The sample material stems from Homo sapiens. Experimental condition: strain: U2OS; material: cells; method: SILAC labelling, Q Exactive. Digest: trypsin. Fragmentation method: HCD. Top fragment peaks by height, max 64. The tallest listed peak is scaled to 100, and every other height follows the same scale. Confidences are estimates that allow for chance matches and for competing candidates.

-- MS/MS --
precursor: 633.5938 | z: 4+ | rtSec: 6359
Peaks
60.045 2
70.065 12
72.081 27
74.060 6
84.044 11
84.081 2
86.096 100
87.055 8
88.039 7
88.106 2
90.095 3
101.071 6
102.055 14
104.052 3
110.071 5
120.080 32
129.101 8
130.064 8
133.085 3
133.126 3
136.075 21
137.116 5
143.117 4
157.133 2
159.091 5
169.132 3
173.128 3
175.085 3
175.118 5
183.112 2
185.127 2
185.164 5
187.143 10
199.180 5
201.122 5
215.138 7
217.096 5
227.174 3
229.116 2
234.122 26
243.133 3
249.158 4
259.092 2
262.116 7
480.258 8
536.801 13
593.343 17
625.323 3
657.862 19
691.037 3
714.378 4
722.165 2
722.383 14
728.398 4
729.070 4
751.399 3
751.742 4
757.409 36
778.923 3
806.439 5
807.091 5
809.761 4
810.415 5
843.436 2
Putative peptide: NFSLRLDELEELLTNNRIWR 99%
PTMs: none
Monoisotopic mass: 2530.3292 Da
Matched intensity: 69%
Source protein: NADH dehydrogenase [ubiquinone] iron-sulfur protein 2, mitochondrial (NDUFS2, O75306)
Protein positions: 250-269
Stretches of unproven order: L4-E8, T14-W19
Assigned peaks: {"175.118": "y1", "480.258": "y7^2+", "536.801": "y8^2+", "593.343": "y9^2+", "657.862": "y10^2+", "722.383": "y11^2+", "778.923": "y12^2+", "728.398": "y17^3+", "757.409": "y18^3+", "806.439": "y19^3+", "262.116": "b2", "87.055": "a1", "234.122": "a2", "173.128": "internal-SL-CO", "183.112": "internal-SL-H2O", "187.143": "internal-LT-CO", "199.180": "internal-LL-CO", "201.122": "internal-SL", "215.138": "internal-LT", "227.174": "internal-LL", "229.116": "internal-LD", "243.133": "internal-EL", "259.092": "internal-EE", "60.045": "S immonium", "74.060": "T immonium", "84.044": "E-H2O immonium", "86.096": "L/I immonium", "88.039": "D immonium", "102.055": "E immonium", "120.080": "F immonium", "159.091": "W immonium"}